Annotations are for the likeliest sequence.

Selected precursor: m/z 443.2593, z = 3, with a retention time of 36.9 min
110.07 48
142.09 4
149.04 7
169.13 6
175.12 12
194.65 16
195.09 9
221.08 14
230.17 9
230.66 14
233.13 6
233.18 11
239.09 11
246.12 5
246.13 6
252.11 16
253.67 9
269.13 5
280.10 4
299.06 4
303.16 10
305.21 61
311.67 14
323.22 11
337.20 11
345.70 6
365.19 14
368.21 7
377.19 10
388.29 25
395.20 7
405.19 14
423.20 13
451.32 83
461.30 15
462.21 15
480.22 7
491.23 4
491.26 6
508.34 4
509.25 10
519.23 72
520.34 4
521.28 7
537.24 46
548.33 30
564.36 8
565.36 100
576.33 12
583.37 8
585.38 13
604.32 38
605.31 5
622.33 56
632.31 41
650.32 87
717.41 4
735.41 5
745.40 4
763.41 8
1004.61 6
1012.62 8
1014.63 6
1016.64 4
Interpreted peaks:
imm H	110.07
int. HG	195.09
int. HGG	252.11
intact tag	305.21
int. HGGL	365.19
a4	395.20
b4-H2O	405.19
b4	423.20
y1	451.32
b5-H2O	462.21
b5	480.22
a6	509.25
b6-H2O	519.23
b6	537.24
y2-NH3	548.33
y2	565.36
a7	622.33
b7-H2O	632.31
b7	650.32
a8	735.41
b8-H2O	745.40
b8	763.41
Leading candidate: EGVHGGLINK[TMTpro]
Match probability: 0.99
Modifications: a TMTpro tag on K10; From protein: Profilin-1 (PFN1, P07737); Residues: 117-126; Species: Homo sapiens; Order not fixed by the main ion series: E1-H4

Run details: Sample: Homo sapiens. Digestion protease: trypsin. Fragment spectra were generated by HCD and measured on Orbitrap Exploris 480.